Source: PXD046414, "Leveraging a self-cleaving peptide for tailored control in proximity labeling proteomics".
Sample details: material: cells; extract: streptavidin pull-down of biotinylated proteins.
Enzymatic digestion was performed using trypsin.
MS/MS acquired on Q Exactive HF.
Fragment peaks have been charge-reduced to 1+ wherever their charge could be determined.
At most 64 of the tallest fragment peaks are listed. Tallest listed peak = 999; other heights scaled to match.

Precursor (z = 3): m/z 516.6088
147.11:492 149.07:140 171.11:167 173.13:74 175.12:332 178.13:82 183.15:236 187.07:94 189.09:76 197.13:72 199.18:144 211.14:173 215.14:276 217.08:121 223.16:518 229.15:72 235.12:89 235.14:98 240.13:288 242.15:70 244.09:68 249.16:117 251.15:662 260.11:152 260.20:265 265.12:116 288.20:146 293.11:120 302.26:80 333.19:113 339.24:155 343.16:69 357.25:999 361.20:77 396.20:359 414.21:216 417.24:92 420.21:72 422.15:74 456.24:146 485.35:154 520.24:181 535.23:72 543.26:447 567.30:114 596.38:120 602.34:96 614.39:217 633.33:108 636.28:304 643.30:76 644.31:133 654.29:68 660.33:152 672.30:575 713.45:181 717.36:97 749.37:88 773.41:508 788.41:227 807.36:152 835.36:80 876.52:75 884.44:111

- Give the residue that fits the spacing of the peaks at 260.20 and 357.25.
  The observed gap, 97.05, agrees with the residue mass of proline (P), 97.05.

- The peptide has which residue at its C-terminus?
  K, lysine.

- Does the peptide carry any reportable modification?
  No, none to report.

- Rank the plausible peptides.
  HLYEEYVEKPLK [99%]

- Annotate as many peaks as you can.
  357.25 = y3; 251.15 = b2; 672.30 = b5; 223.16 = a2; 147.11 = y1; 543.26 = b4; 396.20 = b3-H2O; 260.20 = y2; 183.15 = int. PL-CO; 614.39 = y5; 414.21 = b3; 713.45 = y6; 211.14 = int. PL; 339.24 = y3-H2O; 485.35 = y4; 807.36 = a6; 644.31 = a5; 596.38 = y5-H2O; 293.11 = int. YE; 265.12 = int. YE-CO; 835.36 = b6; 876.52 = y7; 422.15 = int. YEE; 654.29 = b5-H2O

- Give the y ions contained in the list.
  y1, y2, y3, y4, y5, y6 and y7.